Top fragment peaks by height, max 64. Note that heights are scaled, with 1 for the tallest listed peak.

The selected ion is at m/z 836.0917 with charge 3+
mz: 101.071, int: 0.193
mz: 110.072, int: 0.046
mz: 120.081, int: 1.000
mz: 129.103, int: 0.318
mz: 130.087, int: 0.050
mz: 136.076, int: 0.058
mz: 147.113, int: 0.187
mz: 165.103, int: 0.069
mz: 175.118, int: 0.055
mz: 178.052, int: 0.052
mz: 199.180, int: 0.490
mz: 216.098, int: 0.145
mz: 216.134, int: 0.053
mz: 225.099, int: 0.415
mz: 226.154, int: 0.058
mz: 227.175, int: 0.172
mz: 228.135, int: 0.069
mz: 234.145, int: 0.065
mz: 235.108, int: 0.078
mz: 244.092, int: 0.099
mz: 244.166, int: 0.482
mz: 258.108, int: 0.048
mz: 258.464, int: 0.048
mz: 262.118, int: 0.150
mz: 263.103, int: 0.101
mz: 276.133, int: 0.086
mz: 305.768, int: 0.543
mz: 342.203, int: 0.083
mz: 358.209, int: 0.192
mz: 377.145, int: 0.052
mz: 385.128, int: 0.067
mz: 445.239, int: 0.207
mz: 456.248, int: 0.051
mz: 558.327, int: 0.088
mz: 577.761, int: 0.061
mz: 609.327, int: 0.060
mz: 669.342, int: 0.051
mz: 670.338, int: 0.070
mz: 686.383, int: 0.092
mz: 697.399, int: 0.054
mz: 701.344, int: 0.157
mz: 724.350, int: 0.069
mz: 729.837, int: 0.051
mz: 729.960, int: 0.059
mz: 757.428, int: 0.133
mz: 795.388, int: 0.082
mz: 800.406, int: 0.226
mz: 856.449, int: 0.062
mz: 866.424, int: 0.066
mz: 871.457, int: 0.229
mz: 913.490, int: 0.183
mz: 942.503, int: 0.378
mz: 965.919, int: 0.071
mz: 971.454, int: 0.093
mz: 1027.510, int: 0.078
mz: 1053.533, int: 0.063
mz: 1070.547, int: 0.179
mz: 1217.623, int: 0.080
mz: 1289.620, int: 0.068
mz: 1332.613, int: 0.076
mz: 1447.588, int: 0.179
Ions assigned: {"147.113": "y1", "244.166": "y2", "358.209": "y3", "445.239": "y4", "558.327": "y5", "686.383": "y6", "757.428": "y7", "871.457": "y8", "942.503": "y9", "1070.547": "y10", "1217.623": "y11", "609.327": "y11(2+)", "244.092": "b2", "701.344": "b6", "800.406": "b7", "913.490": "b8", "1289.620": "b11", "129.103": "y1-H2O", "130.087": "y1-NH3", "226.154": "y2-H2O", "1053.533": "y10-NH3", "866.424": "b15-H2O(2+)", "216.098": "a2", "216.134": "SK internal", "228.135": "LN internal", "235.108": "FD-CO internal", "262.118": "NF internal", "263.103": "FD internal", "276.133": "FQ internal", "342.203": "LEV internal", "377.145": "NFD internal", "456.248": "EVLN internal", "101.071": "immonium Q", "120.081": "immonium F"}
Best match: [Carbamidomethyl]-GESKLEVLNFDFQANAQLSNPK
ID confidence: 45%
Lower-ranked matches: GE[Carbamidomethyl]SKLEVLNFDFQANAQLSNPK [20%]; other [35%]
Neutral mass: 2505.253 Da

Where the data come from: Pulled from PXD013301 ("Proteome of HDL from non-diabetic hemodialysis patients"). Sample: Homo sapiens. The study characterises the protein composition of HDL particles isolated from plasma of non-diabetic hemodialysis patients and compares it with HDL from healthy potential kidney donors. Label-free quantification identifies HDL proteins that are more or less abundant in hemodialysis patients. The sample: material: HDL from plasma; clinical group: hemodialysis, non-diabetic. The proteins underwent trypsin digestion. Acquired on Q Exactive.